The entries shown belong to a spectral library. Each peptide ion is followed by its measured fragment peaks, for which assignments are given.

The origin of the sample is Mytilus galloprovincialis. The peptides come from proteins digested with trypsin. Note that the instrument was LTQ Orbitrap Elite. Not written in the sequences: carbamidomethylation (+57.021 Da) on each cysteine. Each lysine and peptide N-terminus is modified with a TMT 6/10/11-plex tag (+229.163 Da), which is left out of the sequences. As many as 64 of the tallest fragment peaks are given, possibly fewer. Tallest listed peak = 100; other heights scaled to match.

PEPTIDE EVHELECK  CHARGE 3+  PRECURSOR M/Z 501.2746
102.055	14	E immonium
110.071	79	H immonium
133.043	2	C(cam) immonium
136.076	2	?
144.077	1	?
166.062	1	?
173.056	1	?
173.150	2	?
175.119	2	?
188.160	2	?
190.082	1	?
197.128	4	?
215.139	7	int EL-28
218.150	1	?
225.124	1	int EL-18
230.170	32	tag ion
239.115	1	int HE-28
243.135	1	int EL
251.248	20	?
253.254	40	?
255.248	21	?
255.261	19	?
257.161	2	?
257.255	30	?
259.261	25	?
259.274	10	?
261.268	25	?
267.109	3	int HE
276.180	2	?
301.115	2	?
313.244	1	?
323.198	1	?
330.271	2	?
331.217	11	a1
348.697	3	?
349.306	2	?
359.213	55	b1
366.178	1	int VHE
371.300	2	?
376.239	1	?
376.276	25	y1
430.286	26	a2
443.307	1	?
457.280	2	?
458.281	100	b2
473.263	2	?
490.319	5	?
535.305	1	?
536.307	30	y2
543.348	2	?
567.345	39	a3
589.388	3	?
595.340	51	b3
642.417	1	?
647.338	8	y3-18
665.349	25	y3
696.389	3	a4
718.430	2	?
724.382	20	b4
778.432	12	y4
889.467	1	y5-18
907.476	3	y5
1335.090	3	?
1457.284	1	?
Confidence: very strong, 99%

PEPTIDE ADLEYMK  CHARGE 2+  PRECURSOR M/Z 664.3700
100.112	9	?
110.071	3	?
120.081	2	?
136.076	5	Y immonium
156.123	2	?
173.149	5	?
175.119	2	?
186.153	8	?
188.160	4	?
201.222	13	?
222.157	2	?
223.108	5	?
229.167	2	?
230.170	59	tag ion
232.141	4	?
251.247	74	?
253.242	67	?
253.254	73	?
255.248	100	?
255.261	59	?
257.255	30	?
259.261	35	?
259.274	29	?
261.268	34	?
262.116	2	?
273.212	8	a1
301.207	7	b1
309.244	2	?
330.271	2	?
344.250	3	?
345.197	10	?
351.311	3	?
358.160	2	?
376.276	16	y1
416.234	28	b2
430.286	3	?
441.312	3	?
458.281	3	?
501.286	3	?
501.322	3	a3
507.315	6	y2
529.318	8	b3
559.153	2	?
586.338	5	?
600.354	4	?
613.163	2	?
624.900	2	?
630.366	8	a4
658.360	25	b4
670.378	9	y3
793.429	4	a5
799.421	5	y4
814.448	4	?
821.422	10	b5
892.464	2	?
912.502	2	y5
970.471	3	?
1027.528	2	y6
1139.601	2	?
1170.602	6	?
1172.611	11	?
1174.595	2	?
1250.641	2	?
1253.097	2	?
Confidence: very strong, 99%

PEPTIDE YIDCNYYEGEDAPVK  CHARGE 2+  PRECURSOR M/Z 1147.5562
136.076	13	Y immonium
169.134	4	?
173.150	6	?
175.156	2	?
186.153	6	?
188.160	9	?
219.147	2	?
229.166	3	?
230.170	100	tag ion
253.242	51	?
253.254	48	?
255.248	70	?
255.261	55	?
257.255	56	?
259.262	59	?
259.274	67	?
275.080	5	?
276.064	3	?
278.113	2	?
327.134	2	?
350.134	2	int YEG
351.311	5	?
365.239	26	a1
376.276	32	y1
390.106	4	int DCN
393.233	45	b1
415.271	3	?
438.143	2	int CNY
441.176	2	int NYY
475.343	5	y2
478.322	5	a2
506.317	16	b2
549.358	3	?
572.396	36	y3
621.343	40	b3
643.433	24	y4
690.361	2	?
727.384	2	?
736.474	2	?
753.380	10	a4
756.323	2	?
757.314	2	?
758.455	3	y5
781.375	13	b4
850.391	4	?
867.422	11	a5
895.416	27	b5
944.527	6	y7
945.517	3	?
985.261	2	?
1030.483	16	a6
1058.481	15	b6
1194.543	2	?
1221.525	7	?
1237.613	2	?
1350.568	4	?
1351.590	2	?
1407.595	2	b9
1534.321	2	?
1550.580	2	?
1620.849	2	?
1651.649	11	?
1698.802	2	?
1899.150	2	?
Confidence: very strong, 99%

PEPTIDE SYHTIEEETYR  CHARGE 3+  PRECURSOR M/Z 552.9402
101.070	9	?
110.071	100	H immonium
136.075	85	Y immonium
141.102	7	?
155.081	7	?
157.133	8	?
158.092	13	y1-17
159.113	10	?
175.119	48	y1
187.144	17	int TI-28
200.103	7	?
203.102	12	int ET-28
204.134	7	?
213.087	7	int ET-18
215.139	7	int TI
230.170	47	tag ion
231.097	7	int ET
237.123	11	?
241.082	10	int EE-18
249.159	13	?
251.247	27	?
253.254	56	?
255.248	29	?
255.261	29	?
257.255	30	?
259.092	12	int EE
259.261	37	?
259.274	23	?
261.268	31	?
267.108	7	?
315.260	7	?
317.202	40	b1
321.155	11	y2-17
343.254	7	?
375.235	14	?
376.276	9	?
405.209	28	?
439.230	12	y3
452.270	36	a2
471.313	8	?
480.265	94	b2
504.277	6	?
505.317	8	?
568.272	12	y4
577.407	9	?
589.330	46	a3
600.355	11	?
617.323	38	b3
672.361	18	?
697.315	20	y5
700.362	17	b4-18
718.368	16	b4
729.397	16	?
761.378	10	?
785.450	25	?
808.346	7	y6-18
816.430	13	?
826.357	39	y6
939.440	19	y7
945.497	10	?
946.500	28	?
948.513	10	?
949.506	36	?
1103.624	45	?
Confidence: very strong, 99%